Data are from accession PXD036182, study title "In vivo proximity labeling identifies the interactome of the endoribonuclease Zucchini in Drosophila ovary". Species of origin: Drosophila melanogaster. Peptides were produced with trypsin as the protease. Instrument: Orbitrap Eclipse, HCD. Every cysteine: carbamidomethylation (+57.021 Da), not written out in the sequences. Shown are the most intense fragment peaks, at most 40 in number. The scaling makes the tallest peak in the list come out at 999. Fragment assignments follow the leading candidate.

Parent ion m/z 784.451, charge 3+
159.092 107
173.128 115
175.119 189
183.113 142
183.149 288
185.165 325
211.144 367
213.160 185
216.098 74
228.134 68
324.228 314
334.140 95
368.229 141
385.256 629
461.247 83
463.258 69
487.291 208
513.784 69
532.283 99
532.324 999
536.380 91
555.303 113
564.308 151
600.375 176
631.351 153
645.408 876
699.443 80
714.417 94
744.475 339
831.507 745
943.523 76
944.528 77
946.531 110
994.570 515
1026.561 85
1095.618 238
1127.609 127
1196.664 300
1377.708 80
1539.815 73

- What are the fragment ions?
  175.119: y1 | 183.149: internal PL-28 | 185.165: a2 | 211.144: internal PL | 213.160: b2 | 216.098: internal NT | 228.134: internal LN | 324.228: internal PLL | 368.229: y3-17 | 385.256: y3 | 487.291: internal PLLY | 532.324: y4 | 536.380: b5 | 600.375: internal PLLYL | 645.408: y5 | 699.443: b6 | 714.417: internal PLLYLN | 744.475: y6 | 831.507: y7 | 994.570: y8 | 1095.618: y9 | 1196.664: y10 | 1539.815: y13

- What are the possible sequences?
  LVPLLYLNTQTTYSVLFPIR (almost certain, 99%)

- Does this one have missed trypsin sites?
  Count: 0.

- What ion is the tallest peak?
  m/z 532.324: y4, the last 4 residues (FPIR), charge 1+.

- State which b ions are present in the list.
  b2, b5 and b6.

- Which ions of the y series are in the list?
  y1, y3, y4, y5, y6, y7, y8, y9, y10 and y13.